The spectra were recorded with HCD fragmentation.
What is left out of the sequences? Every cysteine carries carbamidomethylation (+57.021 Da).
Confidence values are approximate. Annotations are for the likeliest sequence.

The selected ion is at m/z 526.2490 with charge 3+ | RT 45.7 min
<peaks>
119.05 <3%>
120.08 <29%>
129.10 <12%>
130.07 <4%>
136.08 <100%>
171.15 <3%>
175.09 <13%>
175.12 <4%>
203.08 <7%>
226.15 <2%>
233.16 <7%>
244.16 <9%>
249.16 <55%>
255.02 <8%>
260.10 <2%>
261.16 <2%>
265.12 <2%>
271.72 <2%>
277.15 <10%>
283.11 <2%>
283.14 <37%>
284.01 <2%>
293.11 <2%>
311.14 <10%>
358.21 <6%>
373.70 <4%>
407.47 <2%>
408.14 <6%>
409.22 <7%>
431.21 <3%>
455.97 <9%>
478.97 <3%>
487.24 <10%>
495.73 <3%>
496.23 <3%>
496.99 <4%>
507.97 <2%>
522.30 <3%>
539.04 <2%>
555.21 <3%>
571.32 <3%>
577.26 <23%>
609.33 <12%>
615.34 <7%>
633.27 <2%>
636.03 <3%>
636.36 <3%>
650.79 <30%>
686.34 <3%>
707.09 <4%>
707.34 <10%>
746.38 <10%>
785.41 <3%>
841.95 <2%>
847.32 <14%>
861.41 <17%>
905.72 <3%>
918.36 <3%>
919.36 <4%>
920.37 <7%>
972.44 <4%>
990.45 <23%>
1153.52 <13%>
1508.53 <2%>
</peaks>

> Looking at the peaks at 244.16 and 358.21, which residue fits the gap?
A residue mass of 114.04, that of asparagine (N), matches the observed gap of 114.05.

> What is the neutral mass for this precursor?
It comes to 1575.725 Da, via (m/z − 1.00728) × 3.

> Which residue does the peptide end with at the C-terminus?
Lysine, written K.

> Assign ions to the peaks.
ion	m/z
y2+ +PK	244.16
y3+ +N	358.21
y4+ +E	487.24
y5+ +K	615.34
y6+ +M	746.38
y6++	373.70
y7+ +D	861.41
y7++	431.21
y8+ +E	990.45
y8++	495.73
y9+ +Y	1153.52
y9++	577.26
y10++ +F	650.79
y11++ +L	707.34
b2+ +YL	277.15
y1-H2O+	129.10
y2-H2O+	226.15
y8-H2O+	972.44
a2+	249.16
YE-CO internal	265.12
FY-CO internal	283.14
YE internal	293.11
FY internal	311.14
YED internal	408.14
FYED internal	555.21
F immonium	120.08
Y immonium	136.08
y8++ isotope	496.23

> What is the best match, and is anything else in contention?
YLFYEDMKENPK
Probability: 99%

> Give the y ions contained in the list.
y2, y3, y4, y5, y6, y7, y8, y9, y10 and y11.

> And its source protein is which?
Sulfotransferase 1A1 (SULT1A1, P50225), residues 190 to 201 (not unique: other genes encoding it, 3).

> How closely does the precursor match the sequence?
m/z (calc) = 526.2499; error = -1.7 ppm.